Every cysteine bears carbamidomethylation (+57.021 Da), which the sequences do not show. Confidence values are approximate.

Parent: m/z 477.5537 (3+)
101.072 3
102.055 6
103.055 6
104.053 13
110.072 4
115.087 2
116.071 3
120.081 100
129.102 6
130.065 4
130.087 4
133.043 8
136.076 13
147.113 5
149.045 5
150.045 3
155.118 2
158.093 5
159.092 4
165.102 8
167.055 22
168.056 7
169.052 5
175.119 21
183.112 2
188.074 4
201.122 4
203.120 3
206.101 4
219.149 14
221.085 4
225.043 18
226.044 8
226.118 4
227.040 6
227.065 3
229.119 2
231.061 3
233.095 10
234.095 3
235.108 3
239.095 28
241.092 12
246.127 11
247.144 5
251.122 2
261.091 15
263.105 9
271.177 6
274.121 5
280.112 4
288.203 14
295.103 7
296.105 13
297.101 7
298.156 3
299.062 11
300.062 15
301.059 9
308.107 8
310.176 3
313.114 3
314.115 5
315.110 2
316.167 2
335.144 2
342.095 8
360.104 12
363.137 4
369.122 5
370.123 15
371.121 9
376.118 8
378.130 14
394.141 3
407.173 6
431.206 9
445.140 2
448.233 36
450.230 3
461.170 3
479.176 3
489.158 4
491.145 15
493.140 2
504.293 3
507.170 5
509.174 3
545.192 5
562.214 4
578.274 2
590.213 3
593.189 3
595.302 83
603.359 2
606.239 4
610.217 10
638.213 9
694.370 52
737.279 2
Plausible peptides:
1. MEDDFVVFCIR - 99%
Molecular formula: C63H95N15O19S2
Calculated monoisotopic mass: 1429.6370 Da
Precursor mass error: +1.6 ppm
Bonds covered: 9 of 10
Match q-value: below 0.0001
Observed mass: 1429.639 Da
Order taken from the database: M1-E2
Labelled peaks: immonium F at 120.081, y4 at 595.302, y5 at 694.370, y3 at 448.233, y1 at 175.119, b4 at 491.145, b2 at 261.091, internal-FV-CO at 219.149, y2 at 288.203, internal-DDF at 378.130, immonium M at 104.053, internal-EDD at 360.104, internal-CI-CO at 246.127, a5 at 610.217, a2 at 233.095, internal-DF at 263.105, b5 at 638.213, y3-NH3 at 431.206, internal-FC at 308.107, immonium C(cam) at 133.043, b3 at 376.118, internal-EDD-H2O at 342.095, y2-NH3 at 271.177, internal-VFC at 407.173, immonium E at 102.055, y1-NH3 at 158.093, internal-FV at 247.144, internal-EDDF at 507.170, internal-CI at 274.121, internal-FC-CO at 280.112, internal-DF-CO at 235.108, y4(2+) at 298.156, internal-DD at 231.061, y4-NH3 at 578.274, b6 at 737.279

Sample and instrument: Digestion was done with trypsin. Fragmentation = HCD.